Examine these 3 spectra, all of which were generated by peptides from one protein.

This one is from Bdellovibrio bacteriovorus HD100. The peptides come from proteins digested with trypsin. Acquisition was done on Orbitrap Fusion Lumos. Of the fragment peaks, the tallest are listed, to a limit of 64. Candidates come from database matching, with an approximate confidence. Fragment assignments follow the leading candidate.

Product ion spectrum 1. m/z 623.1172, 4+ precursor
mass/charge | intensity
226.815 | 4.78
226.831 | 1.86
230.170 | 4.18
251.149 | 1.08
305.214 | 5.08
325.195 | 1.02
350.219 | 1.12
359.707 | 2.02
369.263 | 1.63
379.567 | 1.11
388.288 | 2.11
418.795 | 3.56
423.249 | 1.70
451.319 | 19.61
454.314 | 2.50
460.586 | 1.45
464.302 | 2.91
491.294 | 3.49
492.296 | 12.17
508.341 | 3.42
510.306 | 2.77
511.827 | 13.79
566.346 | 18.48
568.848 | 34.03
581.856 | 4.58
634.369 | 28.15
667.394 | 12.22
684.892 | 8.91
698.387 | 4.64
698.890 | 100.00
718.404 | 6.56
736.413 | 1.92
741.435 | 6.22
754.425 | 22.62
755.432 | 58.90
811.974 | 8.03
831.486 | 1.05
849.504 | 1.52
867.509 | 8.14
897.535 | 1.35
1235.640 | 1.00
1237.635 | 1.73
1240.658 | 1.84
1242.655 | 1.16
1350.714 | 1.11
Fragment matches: 698.890 b7²⁺; 755.432 b8²⁺; 568.848 b5²⁺; 634.369 b6²⁺; 754.425 y4; 451.319 y1; 566.346 y2; 511.827 b4²⁺; 667.394 y3; 867.509 y5; 811.974 b9²⁺; 305.214 intact tag; 418.795 b2²⁺; 454.314 b3²⁺; 736.413 y4-H2O; 369.263 b1²⁺; 849.504 y5-H2O; 325.195 y3-H2O²⁺
Interpretation: [+304.2071]-K[+304.2071]VADNMELILSTDK[+304.2071], confident, 99%

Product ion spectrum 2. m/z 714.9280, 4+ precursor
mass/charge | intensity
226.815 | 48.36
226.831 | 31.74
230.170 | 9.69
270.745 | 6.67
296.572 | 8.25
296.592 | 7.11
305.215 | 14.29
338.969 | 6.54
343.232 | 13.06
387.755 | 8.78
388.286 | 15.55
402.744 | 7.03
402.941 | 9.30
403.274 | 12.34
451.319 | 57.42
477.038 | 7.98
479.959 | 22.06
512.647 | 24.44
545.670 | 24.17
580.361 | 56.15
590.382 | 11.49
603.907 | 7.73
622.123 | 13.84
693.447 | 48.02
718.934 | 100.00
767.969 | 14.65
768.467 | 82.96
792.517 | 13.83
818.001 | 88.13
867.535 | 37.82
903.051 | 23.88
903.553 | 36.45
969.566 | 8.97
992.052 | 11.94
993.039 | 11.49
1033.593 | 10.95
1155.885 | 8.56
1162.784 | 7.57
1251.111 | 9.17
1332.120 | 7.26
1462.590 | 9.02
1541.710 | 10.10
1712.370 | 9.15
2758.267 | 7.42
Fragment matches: 718.934 b8²⁺; 818.001 b10²⁺; 768.467 b9²⁺; 451.319 y1; 580.361 y2; 693.447 y3; 867.535 b11²⁺; 903.553 y5-H2O; 903.051 b12²⁺; 305.215 intact tag; 792.517 y4; 590.382 b3; 1033.593 y13-NH3²⁺; 387.755 y4-H2O²⁺; 603.907 b6²⁺
Interpretation: [+304.2071]-AITLAK[+304.2071]DDVVVAMEVLEK[+304.2071], confident, 99%

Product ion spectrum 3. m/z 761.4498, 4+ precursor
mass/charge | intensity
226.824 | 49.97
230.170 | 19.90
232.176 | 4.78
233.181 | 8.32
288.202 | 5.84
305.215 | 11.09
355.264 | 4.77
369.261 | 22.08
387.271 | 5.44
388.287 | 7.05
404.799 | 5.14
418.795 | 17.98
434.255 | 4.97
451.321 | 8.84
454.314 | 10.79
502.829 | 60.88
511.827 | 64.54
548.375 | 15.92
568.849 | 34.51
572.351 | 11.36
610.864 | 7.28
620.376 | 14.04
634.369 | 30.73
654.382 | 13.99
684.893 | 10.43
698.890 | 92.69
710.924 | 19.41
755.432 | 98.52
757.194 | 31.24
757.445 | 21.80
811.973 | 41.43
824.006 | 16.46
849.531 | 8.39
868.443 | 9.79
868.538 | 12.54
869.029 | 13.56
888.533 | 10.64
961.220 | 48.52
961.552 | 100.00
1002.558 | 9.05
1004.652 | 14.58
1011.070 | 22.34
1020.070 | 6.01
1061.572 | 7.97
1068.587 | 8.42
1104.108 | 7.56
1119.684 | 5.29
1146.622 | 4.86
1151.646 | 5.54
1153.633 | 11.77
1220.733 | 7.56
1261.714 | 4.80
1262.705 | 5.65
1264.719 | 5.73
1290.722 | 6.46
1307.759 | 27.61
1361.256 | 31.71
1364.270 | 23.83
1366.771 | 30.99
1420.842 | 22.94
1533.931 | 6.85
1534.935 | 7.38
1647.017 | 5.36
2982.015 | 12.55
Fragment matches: 755.432 b8²⁺; 698.890 b7²⁺; 511.827 b4²⁺; 502.829 y6²⁺; 811.973 b9²⁺; 568.849 b5²⁺; 757.194 precursor-NH3⁴⁺; 634.369 b6²⁺; 1307.759 y9; 1420.842 y10; 1011.070 y15²⁺; 369.261 b1²⁺; 757.445 precursor-NH3⁴⁺ M+1; 710.924 y10²⁺; 418.795 b2²⁺; 824.006 y12²⁺; 1004.652 y6; 654.382 y9²⁺; 1153.633 y18²⁺; 572.351 y5; 305.215 intact tag; 454.314 b3²⁺; 888.533 y13²⁺; 1002.558 y15-NH3²⁺; 1068.587 y16²⁺; 1104.108 y17²⁺; 1220.733 y8; 1534.935 y11 M+1; 610.864 y8²⁺; 1533.931 y11; 1290.722 y9-NH3; 1020.070 b13²⁺; 288.202 y2; 1264.719 b15²⁺; 387.271 y3; 1647.017 y12; 1119.684 y7
Interpretation: [+304.2071]-K[+304.2071]VADNMELILSTDK[+304.2071]GQVIR, confident, 99%

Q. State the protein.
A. DNA gyrase subunit A (gyrA, Q6MRR7).

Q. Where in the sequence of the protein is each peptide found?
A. AITLAKDDVVVAMEVLEK (690-707), KVADNMELILSTDK (757-770), KVADNMELILSTDKGQVIR (757-775).

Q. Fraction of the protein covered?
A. 4% coverage, from 37 of 827 residues.